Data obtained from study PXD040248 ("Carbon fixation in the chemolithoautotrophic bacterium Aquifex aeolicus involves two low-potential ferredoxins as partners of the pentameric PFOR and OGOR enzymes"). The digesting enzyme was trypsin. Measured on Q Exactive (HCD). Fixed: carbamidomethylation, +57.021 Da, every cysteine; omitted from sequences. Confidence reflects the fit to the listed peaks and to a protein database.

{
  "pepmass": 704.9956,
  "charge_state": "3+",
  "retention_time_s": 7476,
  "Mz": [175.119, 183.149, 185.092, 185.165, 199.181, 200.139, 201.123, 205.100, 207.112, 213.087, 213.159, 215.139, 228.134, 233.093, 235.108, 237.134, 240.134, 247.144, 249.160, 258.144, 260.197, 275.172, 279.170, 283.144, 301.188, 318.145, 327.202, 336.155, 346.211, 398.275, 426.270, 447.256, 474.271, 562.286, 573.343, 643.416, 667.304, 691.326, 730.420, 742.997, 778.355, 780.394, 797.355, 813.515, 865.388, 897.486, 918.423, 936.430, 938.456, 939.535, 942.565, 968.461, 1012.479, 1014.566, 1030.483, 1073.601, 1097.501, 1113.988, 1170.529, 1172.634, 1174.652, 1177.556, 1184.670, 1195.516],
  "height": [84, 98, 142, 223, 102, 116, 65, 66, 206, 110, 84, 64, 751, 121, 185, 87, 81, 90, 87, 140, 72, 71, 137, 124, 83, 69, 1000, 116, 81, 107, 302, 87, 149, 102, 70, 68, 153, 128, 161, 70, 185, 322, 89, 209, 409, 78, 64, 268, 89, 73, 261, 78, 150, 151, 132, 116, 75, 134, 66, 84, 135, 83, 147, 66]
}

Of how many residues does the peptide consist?
Number of residues: 18.

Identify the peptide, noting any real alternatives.
KEDFFIYSFASSEDTAQK
ID confidence: 99%

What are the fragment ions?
[(275.172, "y2 +QK"), (346.211, "y3 +A"), (447.256, "y4 +T"), (562.286, "y5 +D"), (691.326, "y6 +E"), (778.355, "y7 +S"), (865.388, "y8 +S"), (936.430, "y9 +A"), (1170.529, "y11 +SF"), (258.144, "b2 +KE"), (667.304, "b5 +DFF"), (780.394, "b6 +I"), (1030.483, "b8 +YS"), (1177.556, "b9 +F"), (918.423, "y9-18"), (240.134, "b2-18"), (1012.479, "b8-18")]